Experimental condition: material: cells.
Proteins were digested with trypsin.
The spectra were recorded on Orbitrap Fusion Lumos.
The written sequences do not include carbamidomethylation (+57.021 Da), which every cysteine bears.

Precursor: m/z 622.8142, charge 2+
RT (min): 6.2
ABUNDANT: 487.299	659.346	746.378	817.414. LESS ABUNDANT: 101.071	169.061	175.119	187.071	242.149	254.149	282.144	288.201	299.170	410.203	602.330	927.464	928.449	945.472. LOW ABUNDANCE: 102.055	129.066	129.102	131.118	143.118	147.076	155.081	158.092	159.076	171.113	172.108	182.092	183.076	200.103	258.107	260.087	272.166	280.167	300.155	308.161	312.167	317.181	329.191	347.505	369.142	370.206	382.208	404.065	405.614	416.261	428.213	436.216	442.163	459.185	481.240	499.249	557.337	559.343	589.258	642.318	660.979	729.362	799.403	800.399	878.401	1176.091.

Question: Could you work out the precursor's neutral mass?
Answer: 1243.614 Da, found by subtracting 1.00728 from the m/z and multiplying the difference by 2.

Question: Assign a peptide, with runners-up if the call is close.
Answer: EGLQASGDAQLR
Confidence in the match: confident, 99%

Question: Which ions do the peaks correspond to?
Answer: imm. Q = 101.071 | a1+ = 102.055 | int. GL-CO = 143.118 | y1-NH3+ = 158.092 | a2+ = 159.076 | b2-H2O+ = 169.061 | int. GL = 171.113 | int. QA-CO = 172.108 | y1+ = 175.119 | b2+ = 187.071 | int. QA = 200.103 | int. LQ = 242.149 | int. SGD = 260.087 | b3-H2O+ = 282.144 | y2+ = 288.201 | int. GLQ = 299.170 | b3+ = 300.155 | int. GLQA = 370.206 | b4-H2O+ = 410.203 | y3+ = 416.261 | b4+ = 428.213 | b5-H2O+ = 481.240 | y4+ = 487.299 | b5+ = 499.249 | y5+ = 602.330 | y6-NH3+ = 642.318 | y6+ = 659.346 | y7+ = 746.378 | y8-H2O+ = 799.403 | y8+ = 817.414 | y9-H2O+ = 927.464 | y9-NH3+ = 928.449 | y9+ = 945.472

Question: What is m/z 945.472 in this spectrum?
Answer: You are looking at y9+ at m/z 945.472, which corresponds to the last 9 residues (QASGDAQLR), charge 1+.